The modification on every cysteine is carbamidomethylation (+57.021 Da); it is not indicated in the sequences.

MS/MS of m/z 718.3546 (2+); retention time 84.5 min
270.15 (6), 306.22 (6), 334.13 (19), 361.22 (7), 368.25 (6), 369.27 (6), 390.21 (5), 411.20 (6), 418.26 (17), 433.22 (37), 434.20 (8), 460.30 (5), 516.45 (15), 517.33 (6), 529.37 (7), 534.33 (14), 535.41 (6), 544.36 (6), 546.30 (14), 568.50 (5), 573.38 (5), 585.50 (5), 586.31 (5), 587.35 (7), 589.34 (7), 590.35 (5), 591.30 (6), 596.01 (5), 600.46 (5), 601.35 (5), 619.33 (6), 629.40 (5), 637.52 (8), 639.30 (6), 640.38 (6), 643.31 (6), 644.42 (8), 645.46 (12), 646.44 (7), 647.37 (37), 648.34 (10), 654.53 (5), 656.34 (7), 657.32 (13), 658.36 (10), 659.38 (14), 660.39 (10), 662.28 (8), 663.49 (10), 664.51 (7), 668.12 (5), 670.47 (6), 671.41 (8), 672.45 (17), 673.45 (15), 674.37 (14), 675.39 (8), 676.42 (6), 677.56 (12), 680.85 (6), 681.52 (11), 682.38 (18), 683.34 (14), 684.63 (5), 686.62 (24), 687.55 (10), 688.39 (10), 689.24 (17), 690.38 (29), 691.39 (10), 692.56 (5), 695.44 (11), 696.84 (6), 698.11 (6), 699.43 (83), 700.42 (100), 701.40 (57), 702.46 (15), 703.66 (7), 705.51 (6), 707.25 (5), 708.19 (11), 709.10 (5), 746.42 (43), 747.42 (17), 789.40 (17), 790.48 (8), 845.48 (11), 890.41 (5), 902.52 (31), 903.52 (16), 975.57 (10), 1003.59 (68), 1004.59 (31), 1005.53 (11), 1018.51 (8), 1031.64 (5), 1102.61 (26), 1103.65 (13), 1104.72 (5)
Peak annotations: a2 at 306.22 | b2 at 334.13 | y3 at 361.22 | y4 at 418.26 | b3 at 433.22 | b3 isotope at 434.20 | y5-NH3 at 529.37 | b4 at 534.33 | b4 isotope at 535.41 | y5 at 546.30 | b5-H2O at 573.38 | b5 at 591.30 | y6-H2O at 629.40 | y6 at 647.37 | y6 isotope at 648.34 | b6-H2O at 672.45 | b6 at 690.38 | b6 isotope at 691.39 | y7 at 746.42 | y7 isotope at 747.42 | b7 at 789.40 | b7 isotope at 790.48 | y8 at 845.48 | b8 at 890.41 | y9 at 902.52 | y9 isotope at 903.52 | y10 at 1003.59 | y10 isotope at 1004.59 | b9 at 1018.51 | y11 at 1102.61 | y11 isotope at 1103.65
Rank 1: M[+15.9949]WVTGVVTQGAS[+27.9949]R
Probability: 0.80
Other contenders: none
Precursor neutral mass: 1434.695 Da

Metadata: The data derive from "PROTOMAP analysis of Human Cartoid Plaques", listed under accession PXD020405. Source organism: Homo sapiens. 100 µg protein extract separated on 10% SDS-PAGE; each lane cut into 22 bands, in-gel trypsin digestion; label-free LC-MS/MS on LTQ or LTQ Orbitrap Velos. Conditions of this sample: material: carotid atherosclerotic plaque tissue; clinical group: carotid atherosclerosis; method: SDS-PAGE in-gel tryptic digest, label-free LC-MS/MS; fraction: gel band 12. The digest was prepared with trypsin. Precursors were fragmented using CID. Low-resolution MS/MS; allow 0.5 m/z on fragment masses.